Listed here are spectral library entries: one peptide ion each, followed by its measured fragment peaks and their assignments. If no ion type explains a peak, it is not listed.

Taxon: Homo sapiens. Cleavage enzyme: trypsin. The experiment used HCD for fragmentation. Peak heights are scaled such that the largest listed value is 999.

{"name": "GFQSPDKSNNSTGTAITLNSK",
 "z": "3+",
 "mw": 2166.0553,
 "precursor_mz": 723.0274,
 "peakList": [[1092.5813, 97, "y(11)+"], [1075.4890, 125, "b(10)+"], [1005.5608, 400, "y(10)+"], [973.4714, 125, "y(19)-NH3++"], [961.4332, 177, "b(9)+"], [917.9697, 306, "y(18)++"], [908.9490, 103, "y(18)-H2O++"], [904.5123, 763, "y(9)+"], [874.4456, 338, "y(17)++"], [865.9360, 181, "y(17)-NH3++"], [865.4330, 149, "y(17)-H2O++"], [746.4425, 490, "y(7)+"], [743.3309, 198, "b(7)-NH3+"], [675.4070, 595, "y(6)+"], [572.7538, 187, "b(11)-H2O++"], [562.3202, 697, "y(5)+"], [494.2762, 111, "y(10)-H2O++"], [461.2735, 319, "y(4)+"], [444.2474, 94, "y(4)-NH3+"], [428.2149, 127, "int(SPDK)"], [420.1902, 260, "b(4)+"], [348.1886, 412, "y(3)+"], [341.1821, 167, "int(PDK)"], [333.1563, 363, "b(3)+"], [331.1611, 122, "y(3)-NH3+"], [276.1336, 54, "int(FQ)"], [234.1446, 193, "y(2)+"], [216.0981, 269, "int(QS)"], [215.1398, 59, "int(IT)"], [213.0869, 98, "int(PD)"], [205.0974, 539, "b(2)+"], [202.0819, 106, "int(SN)"], [198.0871, 122, "int(QS-H2O)"], [188.1029, 56, "int(QS-CO)"], [177.1023, 999, "a(2)+"], [147.1126, 99, "y(1)+"], [129.1024, 327, "y(1)-H2O+"], [120.0813, 508, "immonium F"], [101.0716, 669, "immonium Q"]]}
How sure: 99%

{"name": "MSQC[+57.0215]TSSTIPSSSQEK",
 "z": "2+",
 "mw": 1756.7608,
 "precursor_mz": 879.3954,
 "peakList": [[1411.6370, 117, "y(13)+"], [1251.6125, 110, "y(12)+"], [1150.5560, 184, "y(11)+"], [1063.5388, 132, "y(10)+"], [875.4471, 89, "y(8)+"], [865.3159, 29, "b(8)-H2O+"], [762.3649, 999, "y(7)+"], [761.3443, 24, "y(14)-H2O++"], [744.3547, 29, "y(7)-H2O+"], [665.3050, 27, "y(6)+"], [616.2567, 31, "int(PSSSQE)"], [608.2274, 23, "b(5)+"], [578.2784, 27, "y(5)+"], [507.1738, 33, "b(4)+"], [491.2504, 35, "y(4)+"], [347.1401, 44, "b(3)+"], [329.1297, 40, "b(3)-H2O+"], [216.0995, 24, "int(SQ)"], [147.1138, 37, "y(1)+"], [133.0442, 23, "immonium C(cam)"], [130.0871, 22, "y(1)-NH3+"], [129.1032, 24, "y(1)-H2O+"], [104.0543, 33, "immonium M"], [101.0720, 182, "immonium Q"]]}
How sure: 99%